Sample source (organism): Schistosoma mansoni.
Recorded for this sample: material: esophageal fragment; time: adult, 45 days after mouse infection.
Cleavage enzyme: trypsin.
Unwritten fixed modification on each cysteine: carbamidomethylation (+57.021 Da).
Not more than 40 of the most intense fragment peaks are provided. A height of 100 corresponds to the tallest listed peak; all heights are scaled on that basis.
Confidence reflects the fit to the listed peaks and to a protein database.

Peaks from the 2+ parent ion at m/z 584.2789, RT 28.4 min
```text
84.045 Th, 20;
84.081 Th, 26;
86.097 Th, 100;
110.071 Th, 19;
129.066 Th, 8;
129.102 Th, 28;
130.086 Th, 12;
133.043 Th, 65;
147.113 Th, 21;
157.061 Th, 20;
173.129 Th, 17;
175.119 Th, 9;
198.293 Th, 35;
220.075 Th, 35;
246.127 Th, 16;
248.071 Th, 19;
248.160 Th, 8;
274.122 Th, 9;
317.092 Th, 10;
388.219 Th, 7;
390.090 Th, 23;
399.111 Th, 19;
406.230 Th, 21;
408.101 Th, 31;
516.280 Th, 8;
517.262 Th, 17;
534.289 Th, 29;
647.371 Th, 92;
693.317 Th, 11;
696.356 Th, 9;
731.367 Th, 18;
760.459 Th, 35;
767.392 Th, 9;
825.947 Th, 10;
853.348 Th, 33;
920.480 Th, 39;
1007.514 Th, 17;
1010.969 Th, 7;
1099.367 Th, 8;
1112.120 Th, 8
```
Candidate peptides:
- CSCILQGTTK [99%]
Modified residues: only the fixed ones
Chemical formula: C46H82N14O17S2
Calculated mass: 1166.5424 Da
Backbone bonds with an ion: 8 of 9
Source protein: Titin (A0A5K4F423)
Residues: 8257-8266
Order not fixed by the main ion series: G7-T8
Peak annotations: 84.045 = imm(Q-NH3), 84.081 = imm(K-NH3), 86.097 = imm(L/I), 129.102 = y1-H2O, 130.086 = y1-NH3, 133.043 = a1, 147.113 = y1, 220.075 = a2, 246.127 = internal-CI-CO, 248.071 = b2, 248.160 = y2, 274.122 = internal-CI, 388.219 = y4-H2O, 390.090 = b3-H2O, 406.230 = y4, 408.101 = b3, 516.280 = y5-H2O, 517.262 = y5-NH3, 534.289 = y5, 647.371 = y6, 760.459 = y7, 920.480 = y8, 1007.514 = y9